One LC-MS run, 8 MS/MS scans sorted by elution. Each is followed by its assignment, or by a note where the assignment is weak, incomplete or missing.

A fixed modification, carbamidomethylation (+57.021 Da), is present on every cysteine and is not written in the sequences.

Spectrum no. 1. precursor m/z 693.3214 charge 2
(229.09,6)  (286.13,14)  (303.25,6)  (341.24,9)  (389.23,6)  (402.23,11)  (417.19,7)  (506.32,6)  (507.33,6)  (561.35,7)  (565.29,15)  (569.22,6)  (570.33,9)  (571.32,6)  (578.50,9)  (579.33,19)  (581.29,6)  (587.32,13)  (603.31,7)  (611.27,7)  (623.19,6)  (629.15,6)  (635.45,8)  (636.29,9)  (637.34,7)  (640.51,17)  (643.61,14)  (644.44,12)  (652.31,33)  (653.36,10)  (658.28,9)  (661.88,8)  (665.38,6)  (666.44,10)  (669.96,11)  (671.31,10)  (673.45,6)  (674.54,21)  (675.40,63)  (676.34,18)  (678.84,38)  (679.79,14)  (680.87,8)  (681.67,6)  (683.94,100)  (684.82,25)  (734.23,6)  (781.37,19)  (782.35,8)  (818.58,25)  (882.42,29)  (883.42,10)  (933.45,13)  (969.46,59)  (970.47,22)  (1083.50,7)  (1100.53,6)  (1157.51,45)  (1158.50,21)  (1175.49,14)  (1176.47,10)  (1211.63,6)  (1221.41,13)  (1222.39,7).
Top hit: VEGMSTESYVQR, probability 99%
Calculated mass: 1384.6293 Da; Source protein: V-type proton ATPase subunit C (CHLRE_06g250250v5, A8HYU2); Neutral mass: 1384.628 Da
Interpreted peaks: 303.25 is y2 +QR | 402.23 is y3 +V | 565.29 is y4 +Y | 652.31 is y5 +S | 781.37 is y6 +E | 882.42 is y7 +T | 969.46 is y8 +S | 1100.53 is y9 +M | 1157.51 is y10 +G | 579.33 is y10^2 | 229.09 is b2 +VE | 286.13 is b3 +G | 417.19 is b4 +M | 734.23 is b7 +STE | 1211.63 is b11 | 587.32 is b6-H2O | 389.23 is a4 | 683.94 is parent-H2O^2 | 653.36 is y5+i | 782.35 is y6+i | 883.42 is y7+i | 970.47 is y8+i | 1158.50 is y10+i

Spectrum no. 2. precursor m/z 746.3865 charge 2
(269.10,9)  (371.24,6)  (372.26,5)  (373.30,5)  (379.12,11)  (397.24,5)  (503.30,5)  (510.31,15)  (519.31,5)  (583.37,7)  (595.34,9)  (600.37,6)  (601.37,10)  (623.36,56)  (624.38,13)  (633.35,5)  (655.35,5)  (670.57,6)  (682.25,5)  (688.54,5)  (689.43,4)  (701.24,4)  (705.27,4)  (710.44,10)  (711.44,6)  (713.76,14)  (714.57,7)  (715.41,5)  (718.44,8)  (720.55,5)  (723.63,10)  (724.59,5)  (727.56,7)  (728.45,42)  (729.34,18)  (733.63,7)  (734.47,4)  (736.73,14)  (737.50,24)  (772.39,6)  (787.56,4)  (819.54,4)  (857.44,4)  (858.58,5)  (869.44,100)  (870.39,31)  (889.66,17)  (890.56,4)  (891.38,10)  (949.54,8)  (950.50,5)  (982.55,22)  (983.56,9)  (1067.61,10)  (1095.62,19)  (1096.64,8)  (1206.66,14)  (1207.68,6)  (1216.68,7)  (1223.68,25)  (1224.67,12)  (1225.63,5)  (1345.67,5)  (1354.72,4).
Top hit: HMQLLPGNPVEEK, probability 99%
Calculated mass: 1490.7551 Da; Source protein: Flagellar associated protein (CHLRE_16g668150v5, A0A2K3CUF3); Neutral mass: 1490.758 Da
Interpreted peaks: 601.37 is y5 | 772.39 is y7 +GN | 869.44 is y8 +P | 982.55 is y9 +L | 1095.62 is y10 +L | 1223.68 is y11 +Q | 1354.72 is y12 +M | 269.10 is b2 +HM | 397.24 is b3 +Q | 510.31 is b4 +L | 623.36 is b5 +L | 720.55 is b6 +P | 891.38 is b8 +GN | 1216.68 is b11 +PVE | 1345.67 is b12 +E | 583.37 is y5-H2O | 1206.66 is y11-NH3 | 379.12 is b3-H2O | 595.34 is a5 | 737.50 is parent-H2O^2 | 624.38 is b5+i | 870.39 is y8+i | 983.56 is y9+i | 1096.64 is y10+i | 1207.68 is y11-NH3+i | 1224.67 is y11+i

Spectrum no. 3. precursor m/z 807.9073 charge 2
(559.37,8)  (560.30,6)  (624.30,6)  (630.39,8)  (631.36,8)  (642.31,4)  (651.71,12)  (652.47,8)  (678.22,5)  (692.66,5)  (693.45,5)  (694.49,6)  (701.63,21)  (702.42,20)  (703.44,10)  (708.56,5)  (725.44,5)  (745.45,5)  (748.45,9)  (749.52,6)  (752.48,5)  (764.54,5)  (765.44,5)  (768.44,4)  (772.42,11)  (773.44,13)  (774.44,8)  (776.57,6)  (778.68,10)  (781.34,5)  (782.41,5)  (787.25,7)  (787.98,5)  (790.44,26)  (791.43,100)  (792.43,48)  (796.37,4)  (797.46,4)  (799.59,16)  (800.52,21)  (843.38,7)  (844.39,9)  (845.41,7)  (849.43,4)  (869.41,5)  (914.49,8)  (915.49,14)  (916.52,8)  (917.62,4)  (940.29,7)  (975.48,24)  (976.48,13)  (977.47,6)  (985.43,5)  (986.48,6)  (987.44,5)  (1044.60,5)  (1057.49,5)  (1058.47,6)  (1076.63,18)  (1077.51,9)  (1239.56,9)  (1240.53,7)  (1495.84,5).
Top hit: AAEAASAEAAAAAAAQAAK, probability 90%
Calculated mass: 1613.8009 Da; Source protein: Carbohydrate binding module family 25 domain-containing protein (CHLRE_13g579566v5, A0A2K3D091); Neutral mass: 1613.800 Da
Interpreted peaks: 559.37 is y6 | 630.39 is y7 +A | 701.63 is y8 +A | 985.43 is b12 | 772.42 is b9 or y9

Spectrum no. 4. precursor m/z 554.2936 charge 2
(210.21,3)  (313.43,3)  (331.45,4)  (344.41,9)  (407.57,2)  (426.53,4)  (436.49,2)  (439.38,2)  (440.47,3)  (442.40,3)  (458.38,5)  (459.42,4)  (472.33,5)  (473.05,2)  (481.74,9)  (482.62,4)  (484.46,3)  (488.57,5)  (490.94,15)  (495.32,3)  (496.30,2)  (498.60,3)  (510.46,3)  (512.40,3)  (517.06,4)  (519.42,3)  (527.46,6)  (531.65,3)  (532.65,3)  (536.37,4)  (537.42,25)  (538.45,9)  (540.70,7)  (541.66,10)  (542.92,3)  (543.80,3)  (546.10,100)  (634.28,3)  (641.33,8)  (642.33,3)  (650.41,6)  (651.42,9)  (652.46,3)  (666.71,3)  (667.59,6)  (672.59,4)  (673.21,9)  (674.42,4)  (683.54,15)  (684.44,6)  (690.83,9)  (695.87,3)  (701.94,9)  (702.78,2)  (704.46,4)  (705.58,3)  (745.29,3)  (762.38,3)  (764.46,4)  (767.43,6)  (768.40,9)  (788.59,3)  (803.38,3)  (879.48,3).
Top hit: GATDINTFLR, probability 60%
Neutral mass: 1106.573 Da
Interpreted peaks: 536.37 is y4 | 650.41 is y5 +N | 458.38 is b5 | 673.21 is b7 +NT | 803.38 is b8-NH3

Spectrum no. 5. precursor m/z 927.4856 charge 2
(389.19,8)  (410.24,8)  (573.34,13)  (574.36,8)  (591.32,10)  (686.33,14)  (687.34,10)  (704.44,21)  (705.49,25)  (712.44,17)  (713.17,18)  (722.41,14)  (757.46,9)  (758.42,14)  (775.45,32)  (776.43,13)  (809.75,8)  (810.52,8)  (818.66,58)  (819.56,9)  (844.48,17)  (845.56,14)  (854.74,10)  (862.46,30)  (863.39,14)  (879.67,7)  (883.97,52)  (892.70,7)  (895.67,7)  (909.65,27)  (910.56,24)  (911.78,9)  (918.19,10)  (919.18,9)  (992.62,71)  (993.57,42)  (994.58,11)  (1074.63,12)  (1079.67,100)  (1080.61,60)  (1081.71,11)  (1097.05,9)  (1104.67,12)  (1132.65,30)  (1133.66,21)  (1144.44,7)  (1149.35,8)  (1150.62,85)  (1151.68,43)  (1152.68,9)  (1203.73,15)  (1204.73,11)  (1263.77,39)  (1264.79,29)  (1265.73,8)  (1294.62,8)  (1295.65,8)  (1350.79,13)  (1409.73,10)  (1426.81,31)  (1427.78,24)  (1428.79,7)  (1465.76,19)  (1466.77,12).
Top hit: EGQIYLASPYTAAASALK, probability 90%
Calculated mass: 1852.9571 Da; Source protein: Aconitase/3-isopropylmalate dehydratase large subunit alpha/beta/alpha domain-containing protein (CHLRE_01g004500v5, A8JG03); Neutral mass: 1852.957 Da
Interpreted peaks: 895.67 is y9 | 992.62 is y10 +P | 1079.67 is y11 +S | 1150.62 is y12 +A | 1263.77 is y13 +L | 1426.81 is y14 +Y | 591.32 is b5 | 704.44 is b6 +L | 775.45 is b7 +A | 862.46 is b8 +S | 1294.62 is b12 | 1132.65 is y12-H2O | 410.24 is b4-H2O | 573.34 is b5-H2O | 686.33 is b6-H2O | 757.46 is b7-H2O | 758.42 is b7-NH3 | 844.48 is b8-H2O | 1104.67 is b10-H2O | 776.43 is b7+i | 863.39 is b8+i | 993.57 is y10+i | 1080.61 is y11+i | 1151.68 is y12+i | 1264.79 is y13+i | 1295.65 is b12+i | 1427.78 is y14+i

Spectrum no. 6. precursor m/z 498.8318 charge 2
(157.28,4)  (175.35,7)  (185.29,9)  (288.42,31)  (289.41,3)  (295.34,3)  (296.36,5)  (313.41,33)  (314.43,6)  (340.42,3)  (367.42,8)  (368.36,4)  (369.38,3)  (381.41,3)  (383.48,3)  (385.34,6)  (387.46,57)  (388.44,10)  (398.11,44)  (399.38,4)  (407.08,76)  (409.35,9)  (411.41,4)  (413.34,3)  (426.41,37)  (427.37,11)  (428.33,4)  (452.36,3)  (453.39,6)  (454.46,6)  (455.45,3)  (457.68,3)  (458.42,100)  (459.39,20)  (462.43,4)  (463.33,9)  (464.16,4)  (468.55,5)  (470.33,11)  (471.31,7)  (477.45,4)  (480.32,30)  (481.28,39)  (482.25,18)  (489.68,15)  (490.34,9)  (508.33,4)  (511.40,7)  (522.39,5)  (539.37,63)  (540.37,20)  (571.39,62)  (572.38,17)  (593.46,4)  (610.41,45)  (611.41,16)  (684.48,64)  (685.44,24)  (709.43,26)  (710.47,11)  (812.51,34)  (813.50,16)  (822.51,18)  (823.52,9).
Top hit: ALQLLAVLR, probability 99%
Calculated mass: 995.6492 Da; Source protein: Uncharacterized protein (CHLRE_10g423800v5, A8ICD8); Neutral mass: 995.649 Da
Interpreted peaks: 387.46 is y3 +VLR | 458.42 is y4 +A | 571.39 is y5 +L | 684.48 is y6 +L | 812.51 is y7 +Q | 407.08 is y7^2 | 463.33 is y8^2 +L | 426.41 is b4 | 539.37 is b5 +L | 610.41 is b6 +A | 709.43 is b7 +V | 822.51 is b8 +L | 295.34 is b3-H2O | 409.35 is b4-NH3 | 522.39 is b5-NH3 | 593.46 is b6-NH3 | 511.40 is a5 | 489.68 is parent-H2O^2 | 388.44 is y3+i | 427.37 is b4+i | 459.39 is y4+i | 540.37 is b5+i | 572.38 is y5+i | 611.41 is b6+i | 685.44 is y6+i | 710.47 is b7+i | 813.50 is y7+i | 823.52 is b8+i

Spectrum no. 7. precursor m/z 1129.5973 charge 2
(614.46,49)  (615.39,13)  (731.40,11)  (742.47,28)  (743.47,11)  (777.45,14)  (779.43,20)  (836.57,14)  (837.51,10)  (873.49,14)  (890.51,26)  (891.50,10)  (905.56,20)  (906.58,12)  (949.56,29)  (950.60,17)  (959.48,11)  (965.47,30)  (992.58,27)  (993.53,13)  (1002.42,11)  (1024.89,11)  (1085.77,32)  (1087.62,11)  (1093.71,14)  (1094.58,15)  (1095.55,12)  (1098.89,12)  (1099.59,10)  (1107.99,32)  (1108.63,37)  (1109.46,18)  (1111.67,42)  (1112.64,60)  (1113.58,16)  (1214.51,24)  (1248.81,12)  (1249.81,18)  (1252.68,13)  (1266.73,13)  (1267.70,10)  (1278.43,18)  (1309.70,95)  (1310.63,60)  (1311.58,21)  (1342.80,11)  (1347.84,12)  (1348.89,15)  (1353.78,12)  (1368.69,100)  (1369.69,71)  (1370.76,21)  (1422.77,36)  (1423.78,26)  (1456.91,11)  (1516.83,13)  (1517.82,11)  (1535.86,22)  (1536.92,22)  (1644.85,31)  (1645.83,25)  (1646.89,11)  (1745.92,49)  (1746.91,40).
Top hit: ALAEQPILLGEMSYQPTAAVR, probability 99%
Calculated mass: 2257.1777 Da; Source protein: Intraflagellar transport protein 22 (FAP9, A8HME3); Neutral mass: 2257.180 Da
Interpreted peaks: 614.46 is y6 | 742.47 is y7 +Q | 905.56 is y8 +Y | 992.58 is y9 +S | 1252.68 is y11 +EM | 1309.70 is y12 +G | 1422.77 is y13 +L | 1535.86 is y14 +L | 1745.92 is y16 +PI | 873.49 is y16^2 | 836.57 is b8 | 949.56 is b9 +L | 1266.73 is b12 +GEM | 1353.78 is b13 +S | 1516.83 is b14 +Y | 1644.85 is b15 +Q | 1248.81 is b12-H2O | 615.39 is y6+i | 743.47 is y7+i | 906.58 is y8+i | 950.60 is b9+i | 993.53 is y9+i | 1267.70 is b12+i | 1310.63 is y12+i | 1423.78 is y13+i | 1536.92 is y14+i | 1645.83 is b15+i | 1746.91 is y16+i

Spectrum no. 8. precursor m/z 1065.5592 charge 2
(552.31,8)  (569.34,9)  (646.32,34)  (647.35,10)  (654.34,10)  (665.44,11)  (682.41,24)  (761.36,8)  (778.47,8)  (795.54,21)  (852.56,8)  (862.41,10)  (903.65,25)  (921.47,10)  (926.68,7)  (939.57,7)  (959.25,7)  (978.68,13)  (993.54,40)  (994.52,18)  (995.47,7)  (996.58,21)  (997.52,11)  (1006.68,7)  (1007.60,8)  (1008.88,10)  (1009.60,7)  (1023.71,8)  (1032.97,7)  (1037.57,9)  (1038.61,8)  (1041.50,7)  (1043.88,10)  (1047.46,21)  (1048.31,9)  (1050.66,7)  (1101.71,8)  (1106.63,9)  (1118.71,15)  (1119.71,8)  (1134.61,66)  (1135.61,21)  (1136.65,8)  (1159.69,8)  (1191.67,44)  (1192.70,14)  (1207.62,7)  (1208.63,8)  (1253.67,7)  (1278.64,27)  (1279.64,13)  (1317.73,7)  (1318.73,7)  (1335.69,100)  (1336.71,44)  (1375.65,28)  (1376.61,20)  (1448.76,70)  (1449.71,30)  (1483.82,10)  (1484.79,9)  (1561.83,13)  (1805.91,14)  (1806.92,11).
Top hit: LPNPFIIGSGPPGTNYQVMK, probability 90%
Calculated mass: 2129.0979 Da; Source protein: dihydropyrimidine dehydrogenase (NADP(+)) (CHLRE_13g578750v5, A0A2K3D064); Neutral mass: 2129.104 Da
Interpreted peaks: 1037.57 is y9 | 1134.61 is y10 +P | 1191.67 is y11 +G | 1278.64 is y12 +S | 1335.69 is y13 +G | 1448.76 is y14 +I | 1561.83 is y15 +I | 1805.91 is y17 +PF | 903.65 is y17^2 | 569.34 is b5 | 682.41 is b6 +I | 795.54 is b7 +I | 852.56 is b8 +G | 939.57 is b9 +S | 996.58 is b10 +G | 1317.73 is y13-H2O | 552.31 is b5-NH3 | 665.44 is b6-NH3 | 778.47 is b7-NH3 | 921.47 is b9-H2O | 654.34 is a6 | 997.52 is b10+i | 1038.61 is y9+i | 1135.61 is y10+i | 1192.70 is y11+i | 1279.64 is y12+i | 1336.71 is y13+i | 1449.71 is y14+i | 1806.92 is y17+i

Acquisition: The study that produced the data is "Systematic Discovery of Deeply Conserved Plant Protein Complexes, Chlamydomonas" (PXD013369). The sample comes from Chlamydomonas reinhardtii. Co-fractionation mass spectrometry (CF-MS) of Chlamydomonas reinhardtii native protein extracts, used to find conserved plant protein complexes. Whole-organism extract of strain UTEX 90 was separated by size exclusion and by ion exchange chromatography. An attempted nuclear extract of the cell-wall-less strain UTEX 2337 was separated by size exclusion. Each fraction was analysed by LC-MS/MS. The sample: run type: fraction series; material: whole cells; fraction: 50. Digestion: trypsin. The experiment used CID for fragmentation. The fragment scans are low resolution (about ±0.5 m/z).